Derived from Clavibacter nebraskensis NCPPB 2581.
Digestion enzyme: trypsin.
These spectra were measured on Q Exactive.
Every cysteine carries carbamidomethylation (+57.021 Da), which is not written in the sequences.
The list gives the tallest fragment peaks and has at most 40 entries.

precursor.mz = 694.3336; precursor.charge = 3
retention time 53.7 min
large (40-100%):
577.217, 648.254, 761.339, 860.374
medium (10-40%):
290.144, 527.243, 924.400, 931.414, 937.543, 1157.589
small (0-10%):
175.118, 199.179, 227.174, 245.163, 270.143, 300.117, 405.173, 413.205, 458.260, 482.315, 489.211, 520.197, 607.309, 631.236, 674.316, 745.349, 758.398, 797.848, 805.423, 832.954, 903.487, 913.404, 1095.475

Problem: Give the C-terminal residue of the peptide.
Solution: Arginine, written R.

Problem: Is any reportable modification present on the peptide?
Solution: No, there is none to report.

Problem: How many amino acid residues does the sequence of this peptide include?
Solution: A total of 19 residues.

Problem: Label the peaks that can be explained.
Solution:
m/z 175.118: y1
m/z 290.144: y2
m/z 405.173: y3
m/z 520.197: y4
m/z 577.217: y5
m/z 648.254: y6
m/z 761.339: y7
m/z 924.400: y8
m/z 227.174: b2
m/z 199.179: a2
m/z 270.143: int PAT
m/z 527.243: int PATQE

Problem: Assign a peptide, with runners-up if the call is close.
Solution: LLPATQEFADAYLAGDDDR 99%

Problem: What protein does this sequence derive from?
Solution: Conserved secreted lipoprotein (CMN_02144, A0AAI8ZJG6), residues 167 to 185.